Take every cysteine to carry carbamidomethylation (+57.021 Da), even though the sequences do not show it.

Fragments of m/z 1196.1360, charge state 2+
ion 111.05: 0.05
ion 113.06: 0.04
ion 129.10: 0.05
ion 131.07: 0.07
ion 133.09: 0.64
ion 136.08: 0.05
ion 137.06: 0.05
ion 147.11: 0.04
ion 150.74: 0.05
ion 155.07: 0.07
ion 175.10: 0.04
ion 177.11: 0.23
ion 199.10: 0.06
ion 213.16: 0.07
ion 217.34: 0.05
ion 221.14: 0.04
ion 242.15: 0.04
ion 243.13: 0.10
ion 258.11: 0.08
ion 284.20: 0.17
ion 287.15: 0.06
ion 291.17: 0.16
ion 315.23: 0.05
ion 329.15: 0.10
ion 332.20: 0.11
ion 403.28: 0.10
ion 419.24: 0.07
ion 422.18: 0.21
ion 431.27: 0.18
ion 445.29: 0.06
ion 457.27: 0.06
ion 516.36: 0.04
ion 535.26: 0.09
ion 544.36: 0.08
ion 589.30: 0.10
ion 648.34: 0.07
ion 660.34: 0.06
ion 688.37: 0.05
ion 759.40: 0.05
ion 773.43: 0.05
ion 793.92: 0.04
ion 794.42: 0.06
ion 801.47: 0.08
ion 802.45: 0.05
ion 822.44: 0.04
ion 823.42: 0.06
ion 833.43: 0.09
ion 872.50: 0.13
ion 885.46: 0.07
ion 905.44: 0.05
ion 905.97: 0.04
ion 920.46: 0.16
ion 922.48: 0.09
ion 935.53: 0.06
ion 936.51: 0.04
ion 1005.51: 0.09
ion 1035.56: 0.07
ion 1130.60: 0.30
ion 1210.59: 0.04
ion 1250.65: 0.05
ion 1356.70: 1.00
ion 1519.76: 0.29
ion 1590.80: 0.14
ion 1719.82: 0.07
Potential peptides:
1. VLAFIQEAYPEPISGQLICDK (confidence 99%)
Modifications: only the fixed ones; Molecular formula: C109H171N25O33S; Source protein: Bifunctional ligase/repressor BirA (birA, A0AAW9K0D8); Residues: 8-28; Species: Carnobacterium maltaromaticum; Precursor neutral mass: 2390.257 Da
Peak annotations:
y1 147.11
y3 422.18
y4 535.26
y5 648.34
y7 833.43
y8 920.46
y10 1130.60
y12 1356.70
y13 1519.76
y14 1590.80
b2 213.16
b3 284.20
b4 431.27
b5 544.36
b7 801.47
b8 872.50
b9 1035.56
y1-H2O 129.10
a5 516.36
IQ internal 242.15
QE internal 258.11
QEA internal 329.15
LAF internal 332.20
LAFI internal 445.29
immonium Y 136.08

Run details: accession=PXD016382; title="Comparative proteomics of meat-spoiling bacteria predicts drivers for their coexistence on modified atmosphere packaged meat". Digested with trypsin. Spectra were acquired by HCD fragmentation; the instrument was Q Exactive HF-X.